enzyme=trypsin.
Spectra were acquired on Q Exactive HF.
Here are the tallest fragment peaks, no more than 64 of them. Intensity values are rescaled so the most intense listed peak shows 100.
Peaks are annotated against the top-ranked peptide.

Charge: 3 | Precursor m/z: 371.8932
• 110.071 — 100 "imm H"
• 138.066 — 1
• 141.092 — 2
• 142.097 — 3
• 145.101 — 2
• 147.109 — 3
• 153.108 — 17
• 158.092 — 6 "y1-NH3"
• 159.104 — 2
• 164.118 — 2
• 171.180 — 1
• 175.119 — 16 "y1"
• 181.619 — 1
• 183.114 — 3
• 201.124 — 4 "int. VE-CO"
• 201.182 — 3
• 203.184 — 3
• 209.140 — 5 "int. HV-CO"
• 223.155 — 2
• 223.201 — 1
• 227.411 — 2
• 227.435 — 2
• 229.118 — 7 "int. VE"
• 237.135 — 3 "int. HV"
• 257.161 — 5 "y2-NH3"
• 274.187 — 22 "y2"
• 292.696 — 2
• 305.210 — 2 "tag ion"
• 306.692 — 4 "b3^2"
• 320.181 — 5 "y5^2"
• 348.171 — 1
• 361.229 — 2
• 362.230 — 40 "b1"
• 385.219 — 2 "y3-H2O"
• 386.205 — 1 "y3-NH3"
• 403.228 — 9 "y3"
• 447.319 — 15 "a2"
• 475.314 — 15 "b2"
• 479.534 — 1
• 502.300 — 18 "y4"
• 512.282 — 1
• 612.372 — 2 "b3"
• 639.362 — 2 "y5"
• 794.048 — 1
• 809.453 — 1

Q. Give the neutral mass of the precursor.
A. That works out to 1112.658 Da: (m/z − 1.00728) × 3.

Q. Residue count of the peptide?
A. 7 residues in total.

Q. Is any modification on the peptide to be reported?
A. Yes, the peptide is modified: an iTRAQ 8-plex tag on the N-terminus.

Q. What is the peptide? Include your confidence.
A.
#1 [iTRAQ8plex]-GLHVEVR, confident